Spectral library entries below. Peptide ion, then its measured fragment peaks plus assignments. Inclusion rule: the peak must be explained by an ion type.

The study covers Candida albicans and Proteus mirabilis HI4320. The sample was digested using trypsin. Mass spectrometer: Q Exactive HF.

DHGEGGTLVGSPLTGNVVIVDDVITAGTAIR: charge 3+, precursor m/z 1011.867
175.1186 = 582 [y1]
183.1484 = 329 [int(PL-CO)]
185.1648 = 240 [int(LV-CO)]
211.1431 = 284 [int(PL)]
213.1590 = 275 [int(LV)]
215.1391 = 187 [int(TL)]
253.0925 = 456 [b2]
273.1187 = 261 [int(TGN)]
294.1808 = 205 [int(PLT-H2O)]
312.1904 = 313 [int(PLT)]
330.1297 = 197 [int(VDD)]
439.1576 = 231 [b4]
483.2547 = 349 [int(PLTGN)]
517.3094 = 626 [y5]
582.3259 = 383 [int(PLTGNV)]
588.3456 = 468 [y6]
636.2405 = 191 [b7-H2O]
654.2491 = 174 [b7]
689.3939 = 904 [y7]
749.3145 = 276 [b8-H2O]
767.3278 = 474 [b8]
802.4780 = 892 [y8]
866.3956 = 794 [b9]
901.5475 = 550 [y9]
923.4265 = 257 [b10]
992.4421 = 435 [b11-H2O]
1016.5757 = 548 [y10]
1131.5958 = 999 [y11]
1220.5885 = 255 [b13]
1230.6608 = 894 [y12]
1343.7512 = 873 [y13]
1442.8234 = 529 [y14]
Confidence in the match: very strong

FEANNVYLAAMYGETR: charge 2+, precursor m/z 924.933
120.0809 = 424 [imm. F]
136.0755 = 70 [imm. Y]
175.1187 = 173 [y1]
186.0882 = 147 [int(AN)]
229.0930 = 149 [int(NN)]
249.1231 = 337 [a2]
259.1396 = 61 [y2-NH3]
276.1662 = 387 [y2]
277.1183 = 397 [b2]
300.1301 = 142 [int(ANN)]
328.1613 = 109 [int(NNV)]
348.1532 = 107 [b3]
399.2005 = 76 [int(ANNV)]
559.2132 = 162 [b5-NH3]
576.2404 = 59 [b5]
608.2657 = 72 [y5-NH3]
625.2933 = 178 [y5]
658.2828 = 70 [b6-NH3]
756.3331 = 186 [y6]
827.3707 = 367 [y7]
898.4076 = 592 [y8]
1011.4914 = 490 [y9]
1174.5552 = 999 [y10]
1273.6245 = 180 [y11]
1387.6681 = 105 [y12]
1501.7135 = 64 [y13]
1572.7443 = 53 [y14]
Confidence in the match: very strong

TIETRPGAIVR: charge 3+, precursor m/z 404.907
158.0923 = 123 [y1-NH3]
175.1186 = 547 [y1]
187.1437 = 999 [a2]
215.1387 = 58 [b2]
226.1184 = 52 [int(PGA)]
257.1591 = 51 [y2-NH3]
274.1861 = 36 [y2]
339.2025 = 57 [int(PGAI)]
387.1978 = 54 [int(ETR)]
435.2691 = 69 [y8²⁺]
499.7898 = 83 [y9²⁺]
515.3274 = 94 [y5]
612.3871 = 405 [y6]
Confidence in the match: very strong

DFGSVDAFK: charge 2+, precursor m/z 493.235
120.0810 = 858 [imm. F]
129.1022 = 160 [y1-H2O]
130.0863 = 100 [y1-NH3]
147.1127 = 169 [y1]
187.1077 = 35 [int(SV)]
215.1034 = 38 [int(VD)]
235.1074 = 999 [a2]
245.0926 = 35 [b2-H2O]
263.1021 = 46 [b2]
276.1706 = 36 [y2-H2O]
286.1376 = 69 [int(VDA)]
294.1810 = 184 [y2]
302.1327 = 57 [int(SVD)]
359.1558 = 59 [int(GSVD)]
365.2171 = 119 [y3]
480.2439 = 75 [y4]
723.3679 = 179 [y7]
Confidence in the match: very strong

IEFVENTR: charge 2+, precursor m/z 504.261
120.0811 = 999 [imm. F]
158.0927 = 117 [y1-NH3]
175.1192 = 601 [y1]
215.1393 = 568 [a2]
243.1342 = 321 [b2]
259.1411 = 102 [y2-NH3]
373.1857 = 286 [y3-NH3]
390.2110 = 223 [y3]
519.2542 = 322 [y4]
765.3893 = 611 [y6]
894.4342 = 233 [y7]
Confidence in the match: very strong

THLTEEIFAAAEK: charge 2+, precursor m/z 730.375
120.0810 = 169 [imm. F]
129.1025 = 189 [y1-H2O]
130.0865 = 129 [y1-NH3]
147.1129 = 203 [y1]
211.1196 = 101 [a2]
221.1034 = 91 [b2-H2O]
223.1558 = 61 [int(HL-CO)]
239.1138 = 999 [b2]
251.1507 = 106 [int(HL)]
258.1448 = 122 [y2-H2O]
276.1553 = 86 [y2]
334.1877 = 76 [b3-H2O]
347.1929 = 114 [y3]
352.1979 = 330 [b3]
360.1406 = 103 [int(TEE)]
418.2295 = 163 [y4]
473.2250 = 101 [int(LTEE)]
489.2682 = 115 [y5]
636.3375 = 128 [y6]
711.3314 = 104 [b6]
824.4094 = 98 [b7]
1108.5502 = 103 [y10]
1221.6326 = 70 [y11]
Confidence in the match: very strong